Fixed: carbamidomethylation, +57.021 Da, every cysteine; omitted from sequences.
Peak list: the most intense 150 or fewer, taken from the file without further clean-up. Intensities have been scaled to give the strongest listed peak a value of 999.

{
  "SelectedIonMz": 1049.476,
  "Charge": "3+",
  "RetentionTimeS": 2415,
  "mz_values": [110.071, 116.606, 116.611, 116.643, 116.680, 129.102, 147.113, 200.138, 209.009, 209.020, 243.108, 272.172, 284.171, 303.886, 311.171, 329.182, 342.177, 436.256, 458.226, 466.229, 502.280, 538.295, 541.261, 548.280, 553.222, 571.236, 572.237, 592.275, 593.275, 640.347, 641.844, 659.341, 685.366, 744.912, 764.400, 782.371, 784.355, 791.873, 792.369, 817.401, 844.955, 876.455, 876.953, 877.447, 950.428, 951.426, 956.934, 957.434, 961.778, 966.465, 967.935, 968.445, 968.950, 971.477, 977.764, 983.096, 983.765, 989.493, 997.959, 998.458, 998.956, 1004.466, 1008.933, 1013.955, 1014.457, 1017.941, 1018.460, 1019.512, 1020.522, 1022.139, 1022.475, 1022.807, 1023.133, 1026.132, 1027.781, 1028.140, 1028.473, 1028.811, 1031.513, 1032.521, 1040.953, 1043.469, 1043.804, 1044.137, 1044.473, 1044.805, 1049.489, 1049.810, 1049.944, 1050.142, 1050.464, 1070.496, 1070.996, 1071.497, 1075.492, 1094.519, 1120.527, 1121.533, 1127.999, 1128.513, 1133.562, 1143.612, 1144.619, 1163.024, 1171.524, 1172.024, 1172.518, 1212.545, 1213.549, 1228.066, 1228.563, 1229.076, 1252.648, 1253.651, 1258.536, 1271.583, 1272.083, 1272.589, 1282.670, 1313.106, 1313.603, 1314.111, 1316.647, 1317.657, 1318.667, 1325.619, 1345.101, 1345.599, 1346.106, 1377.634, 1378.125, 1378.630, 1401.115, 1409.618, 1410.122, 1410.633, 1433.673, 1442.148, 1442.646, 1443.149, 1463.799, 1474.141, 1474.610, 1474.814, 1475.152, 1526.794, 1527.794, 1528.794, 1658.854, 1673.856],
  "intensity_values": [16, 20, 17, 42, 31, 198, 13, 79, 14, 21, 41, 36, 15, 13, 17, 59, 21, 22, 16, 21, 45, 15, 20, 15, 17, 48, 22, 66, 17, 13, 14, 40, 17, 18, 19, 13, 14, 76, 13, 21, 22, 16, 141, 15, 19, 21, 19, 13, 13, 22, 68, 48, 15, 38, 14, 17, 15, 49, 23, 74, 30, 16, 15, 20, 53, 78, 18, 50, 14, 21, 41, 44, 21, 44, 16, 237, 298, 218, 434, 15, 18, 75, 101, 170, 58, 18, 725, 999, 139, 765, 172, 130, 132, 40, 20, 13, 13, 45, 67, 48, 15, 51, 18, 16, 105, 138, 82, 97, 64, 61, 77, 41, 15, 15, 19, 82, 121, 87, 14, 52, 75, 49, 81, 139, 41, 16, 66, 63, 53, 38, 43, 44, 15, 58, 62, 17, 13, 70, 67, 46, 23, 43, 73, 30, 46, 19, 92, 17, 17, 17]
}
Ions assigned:
110.071,imm(H)
200.138,b2
272.172,y2
311.171,b3-H2O
329.182,b3
458.226,b4
502.280,y4
541.261,b5-CH4SO
791.873,y12++
792.369,y12++ 13C
817.401,y6
956.934,y15++
957.434,y15++ 13C
967.935,b17++
968.445,b17++ 13C
968.950,b17++ 13C2
983.096,y24+++
1013.955,y16++
1028.140,parent-CH4SO+++
1028.473,parent-CH4SO+++ 13C
1028.811,parent-CH4SO+++ 13C2
1043.469,parent-H2O+++
1043.804,parent-H2O+++ 13C
1044.137,parent-H2O+++ 13C2
1044.473,parent-H2O+++ 13C3
1070.496,y17++
1070.996,y17++ 13C
1071.497,y17++ 13C2
1075.492,y8
1120.527,b10
1171.524,y19++
1172.024,y19++ 13C
1172.518,y19++ 13C2
1212.545,y9
1213.549,y9 13C
1228.066,y20++
1228.563,y20++ 13C
1229.076,y20++ 13C2
1271.583,y21++
1272.083,y21++ 13C
1272.589,y21++ 13C2
1313.106,y22-CH4SO++
1313.603,y22-CH4SO++ 13C
1314.111,y22-CH4SO++ 13C2
1345.101,y22++
1345.599,y22++ 13C
1346.106,y22++ 13C2
1401.115,y23-NH3++
1409.618,y23++
1410.122,y23++ 13C
1410.633,y23++ 13C2
1442.148,y24-CH4SO++
1442.646,y24-CH4SO++ 13C
1443.149,y24-CH4SO++ 13C2
1474.141,y24++
Putative peptide: AKEEM[Oxidation]SLSDLNSQDRVDHEEWEMVPR
How sure: near certain, 99%
Calculated monoisotopic mass: 3145.4081 Da
Explained intensity: 38%
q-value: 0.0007
Protein match: Starch-binding domain-containing protein 1 (STBD1, O95210)
Location: 183-208
Organism: Homo sapiens

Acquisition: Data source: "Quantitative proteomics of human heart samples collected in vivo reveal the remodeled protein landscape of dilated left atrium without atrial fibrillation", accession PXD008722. In terms of species, the sample is from Homo sapiens. Recorded for this sample: material: right atrium biopsy; clinical group: mitral valve regurgitation; fraction: 1. Digestion protease: trypsin. Mass spectrometer Q Exactive, fragmentation HCD.